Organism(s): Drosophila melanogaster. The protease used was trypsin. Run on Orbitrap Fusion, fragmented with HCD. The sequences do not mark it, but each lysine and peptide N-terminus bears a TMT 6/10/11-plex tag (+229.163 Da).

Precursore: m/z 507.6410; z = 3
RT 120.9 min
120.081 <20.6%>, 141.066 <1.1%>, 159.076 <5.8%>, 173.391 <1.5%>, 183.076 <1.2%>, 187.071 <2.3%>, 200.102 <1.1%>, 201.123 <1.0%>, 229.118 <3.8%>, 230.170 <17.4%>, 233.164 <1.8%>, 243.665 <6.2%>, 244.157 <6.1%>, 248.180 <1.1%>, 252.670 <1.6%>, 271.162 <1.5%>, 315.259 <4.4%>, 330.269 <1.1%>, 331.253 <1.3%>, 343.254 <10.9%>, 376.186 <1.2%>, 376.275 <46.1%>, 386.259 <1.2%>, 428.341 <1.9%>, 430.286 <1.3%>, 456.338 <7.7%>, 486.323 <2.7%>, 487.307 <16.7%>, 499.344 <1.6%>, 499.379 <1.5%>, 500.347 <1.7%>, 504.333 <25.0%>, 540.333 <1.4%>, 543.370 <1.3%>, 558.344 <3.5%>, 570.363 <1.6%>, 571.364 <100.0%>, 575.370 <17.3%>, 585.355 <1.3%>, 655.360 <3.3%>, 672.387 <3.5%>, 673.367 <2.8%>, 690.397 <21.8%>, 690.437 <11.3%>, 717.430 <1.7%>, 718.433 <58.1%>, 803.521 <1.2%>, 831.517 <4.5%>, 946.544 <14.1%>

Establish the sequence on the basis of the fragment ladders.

Precursor at m/z 507.6410 and 3+, hence neutral mass 1519.901 Da.

y ladder from the C-terminus, baseline water + proton = 19.018:
y1 376.275: +357.257 = K(+229.16)
y2 504.333: +128.058 = Q
y3 575.370: +71.037 = A
y4 690.397: +115.027 = D
Between the last y ion and the whole peptide (MH+): 830.51 = a gap that this step does not resolve

The b series goes from the N-terminus, and its starting value is a proton (1.007):
b1 343.254: +342.247 = L/I with the terminal +229.16
b2 456.338: +113.084 = L/I
b3 571.364: +115.026 = D
b4 718.433: +147.069 = F
b5 831.517: +113.084 = L/I
b6 946.544: +115.027 = D
What is left from the last b ion to MH+ less water: 556.35 = a gap that this step does not resolve

With a calculated mass of 1519.902 Da, LLDFLDAQK is the matched peptide. The mass differences alone cannot distinguish L from I.

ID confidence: 99%
Peaks accounted for: imm(F) = 120.081, int. DA-28 = 159.076, int. DA = 187.071, int. AQ = 200.102, int. LD-28 = 201.123, int. LD = 229.118, whole tag = 230.170, y2-17(2+) = 244.157, y2(2+) = 252.670, a1 = 315.259, b1 = 343.254, int. LDF = 376.186, y1 = 376.275, a2 = 428.341, b2 = 456.338, y2-18 = 486.323, y2-17 = 487.307, y2 = 504.333, a3 = 543.370, y3-17 = 558.344, b3 = 571.364, y3 = 575.370, y4-18 = 672.387, y4-17 = 673.367, y4 = 690.397, a4 = 690.437, b4 = 718.433, a5 = 803.521, b5 = 831.517, b6 = 946.544